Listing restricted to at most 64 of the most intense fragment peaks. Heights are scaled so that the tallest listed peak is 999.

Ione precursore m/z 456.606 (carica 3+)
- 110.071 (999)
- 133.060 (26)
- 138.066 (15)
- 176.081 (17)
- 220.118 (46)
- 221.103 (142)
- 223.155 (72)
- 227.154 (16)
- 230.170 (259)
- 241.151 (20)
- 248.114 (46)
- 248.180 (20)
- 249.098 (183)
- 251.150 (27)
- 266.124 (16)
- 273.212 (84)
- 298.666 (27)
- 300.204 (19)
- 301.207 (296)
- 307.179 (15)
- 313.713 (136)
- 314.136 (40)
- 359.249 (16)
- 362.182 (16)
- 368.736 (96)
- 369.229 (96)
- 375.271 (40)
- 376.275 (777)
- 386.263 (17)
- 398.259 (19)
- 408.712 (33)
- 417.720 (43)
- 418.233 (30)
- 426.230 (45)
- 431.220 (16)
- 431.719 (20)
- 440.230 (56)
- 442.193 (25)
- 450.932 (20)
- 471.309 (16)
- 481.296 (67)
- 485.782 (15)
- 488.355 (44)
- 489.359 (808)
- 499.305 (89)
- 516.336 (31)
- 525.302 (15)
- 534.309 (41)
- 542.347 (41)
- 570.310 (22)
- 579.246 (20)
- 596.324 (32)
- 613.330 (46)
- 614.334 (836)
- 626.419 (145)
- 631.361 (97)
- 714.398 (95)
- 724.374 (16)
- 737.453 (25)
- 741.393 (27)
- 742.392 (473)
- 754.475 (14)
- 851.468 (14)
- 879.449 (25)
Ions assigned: y_1 +K(+229.16) (376.275) | y_2 +I (489.359) | y_3 +H (626.419) | y_3++ (313.713) | y_4 +Q (754.475) | y_6++ +TD (485.782) | y_7++ +P (534.309) | b_1 +(+229.16)-A (301.207) | b_2 +P (398.259) | b_3 +T (499.305) | b_4 +D (614.334) | b_5 +Q (742.392) | b_6 +H (879.449) | b_6++ (440.230) | y_1-NH3 (359.249) | y_4-NH3 (737.453) | y_4-NH3++ (369.229) | y_7-H2O++ (525.302) | b_3-H2O (481.296) | b_4-H2O (596.324) | b_6-H2O++ (431.220) | b_6-NH3++ (431.719) | a_1 (273.212) | a_3 (471.309) | a_5 (714.398) | precursor-NH3+++ (450.932) | int(HI-CO) (223.155) | int(HI) (251.150) | int(QH) (266.124) | int(PTD) (314.136) | int(PTDQ) (442.193) | imm H (110.071) | tag ion (230.170)
Possible peptides:
* (+229.16)-APTDQHIK(+229.16) (prob. 99%)
Theoretical neutral mass: 1366.7974 Da
Share of listed intensity explained: 82%
Protein match: Collagen alpha-1(IX) chain (COL9A1, P20849)
Position in protein: 756-763
Measured neutral mass: 1366.796 Da

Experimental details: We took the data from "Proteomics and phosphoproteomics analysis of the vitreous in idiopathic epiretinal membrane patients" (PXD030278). Sample species: Homo sapiens. Recorded for this sample: material: vitreous humor. The proteins underwent trypsin digestion. Acquired on Orbitrap Exploris 480 with HCD.